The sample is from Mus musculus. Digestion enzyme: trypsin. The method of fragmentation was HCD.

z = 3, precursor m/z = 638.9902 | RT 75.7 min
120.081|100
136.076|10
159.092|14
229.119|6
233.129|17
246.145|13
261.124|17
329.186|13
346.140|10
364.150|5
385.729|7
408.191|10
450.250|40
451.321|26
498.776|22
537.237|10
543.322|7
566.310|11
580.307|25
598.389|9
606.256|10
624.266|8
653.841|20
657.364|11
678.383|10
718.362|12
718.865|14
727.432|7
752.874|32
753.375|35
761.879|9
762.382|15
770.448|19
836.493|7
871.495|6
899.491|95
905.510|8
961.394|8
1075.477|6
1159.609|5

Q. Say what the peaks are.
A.
246.145: y2 +IN
543.322: b2 +(+304.21)-TH
657.364: b3 +N
329.186: b3^2
770.448: b4 +L
385.729: b4^2
899.491: b5 +E
450.250: b5^2
498.776: b6^2 +P
1159.609: b7 +Y
580.307: b7^2
653.841: b8^2 +F
718.362: b9^2 +E
761.879: b10^2 +S
229.119: y2-NH3
752.874: b10-H2O^2
871.495: a5
233.129: int. PY-CO
261.124: int. PY
346.140: int. FES-H2O
364.150: int. FES
408.191: int. PYF
537.237: int. EPYF
624.266: int. PYFES
120.081: imm F
136.076: imm Y
718.865: b9^2 M+1
753.375: b10-H2O^2 M+1
762.382: b10^2 M+1

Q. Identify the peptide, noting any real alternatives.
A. (+304.21)-THNLEPYFESFIN
Estimated confidence: confident

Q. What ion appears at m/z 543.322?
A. m/z 543.322 is b2: the first 2 residues (TH), charge 1+.